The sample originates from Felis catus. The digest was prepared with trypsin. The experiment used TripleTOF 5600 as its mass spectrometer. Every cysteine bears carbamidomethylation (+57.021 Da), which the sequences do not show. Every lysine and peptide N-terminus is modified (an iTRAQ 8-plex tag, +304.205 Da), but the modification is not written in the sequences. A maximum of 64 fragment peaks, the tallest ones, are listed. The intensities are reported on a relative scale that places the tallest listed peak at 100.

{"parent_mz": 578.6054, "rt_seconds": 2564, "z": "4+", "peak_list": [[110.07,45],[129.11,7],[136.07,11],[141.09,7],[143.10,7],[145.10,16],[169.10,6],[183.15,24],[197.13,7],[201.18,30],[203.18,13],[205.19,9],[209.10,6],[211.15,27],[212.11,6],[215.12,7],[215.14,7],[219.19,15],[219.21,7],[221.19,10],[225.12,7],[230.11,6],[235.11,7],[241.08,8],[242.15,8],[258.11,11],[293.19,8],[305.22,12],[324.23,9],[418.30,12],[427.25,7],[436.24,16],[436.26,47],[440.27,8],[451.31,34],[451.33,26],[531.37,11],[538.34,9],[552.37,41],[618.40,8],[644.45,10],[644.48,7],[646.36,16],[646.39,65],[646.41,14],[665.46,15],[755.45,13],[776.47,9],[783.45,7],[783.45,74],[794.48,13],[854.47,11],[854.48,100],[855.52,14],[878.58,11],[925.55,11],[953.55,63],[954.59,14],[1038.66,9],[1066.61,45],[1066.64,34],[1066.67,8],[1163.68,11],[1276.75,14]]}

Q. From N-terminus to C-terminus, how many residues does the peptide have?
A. Number of residues: 15.

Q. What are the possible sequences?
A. MPLHAVIPLLQELTK
Confidence in the match: 99%

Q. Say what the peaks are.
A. y2 552.37; y3 665.46; y4 794.48; b1 436.26; b3 646.39; b4 783.45; b5 854.48; b6 953.55; b7 1066.64; b8 1163.68; b9 1276.75; y3-H2O^2+ 324.23; y4-H2O 776.47; a3 618.40; a4 755.45; a6 925.55; internal HA 209.10; internal PL 211.15; internal QE-CO 230.11; internal QE 258.11; Imm-H 110.07